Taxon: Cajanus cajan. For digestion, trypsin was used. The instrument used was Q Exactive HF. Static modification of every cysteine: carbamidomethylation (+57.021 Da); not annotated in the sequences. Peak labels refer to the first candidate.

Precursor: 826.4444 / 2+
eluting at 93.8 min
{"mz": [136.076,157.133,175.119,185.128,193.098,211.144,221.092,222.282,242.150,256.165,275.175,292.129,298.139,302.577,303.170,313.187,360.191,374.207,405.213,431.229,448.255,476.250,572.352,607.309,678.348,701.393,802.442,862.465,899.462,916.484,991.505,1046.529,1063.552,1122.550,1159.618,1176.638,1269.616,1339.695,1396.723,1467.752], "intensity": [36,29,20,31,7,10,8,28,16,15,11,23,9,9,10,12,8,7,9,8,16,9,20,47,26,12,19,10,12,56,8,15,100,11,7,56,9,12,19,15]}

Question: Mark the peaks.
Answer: 175.119 y_1 +R, 572.352 y_5, 701.393 y_6 +E, 802.442 y_7 +T, 916.484 y_8 +N, 1063.552 y_9 +F, 1176.638 y_10 +L, 1339.695 y_11 +Y, 1396.723 y_12 +G, 1467.752 y_13 +A, 185.128 b_2 +AL, 256.165 b_3 +A, 313.187 b_4 +G, 476.250 b_5 +Y, 899.462 y_8-NH3, 1046.529 y_9-NH3, 1159.618 y_10-NH3, 157.133 a_2, 448.255 a_5, 193.098 internal GY-CO, 221.092 internal GY, 242.150 internal LAG, 292.129 internal AGY, 405.213 internal LAGY, 136.076 immonium Y

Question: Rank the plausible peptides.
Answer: ALAGYLFNTENALVR, probability 99%

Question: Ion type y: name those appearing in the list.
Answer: y1, y5, y6, y7, y8, y9, y10, y11, y12 and y13.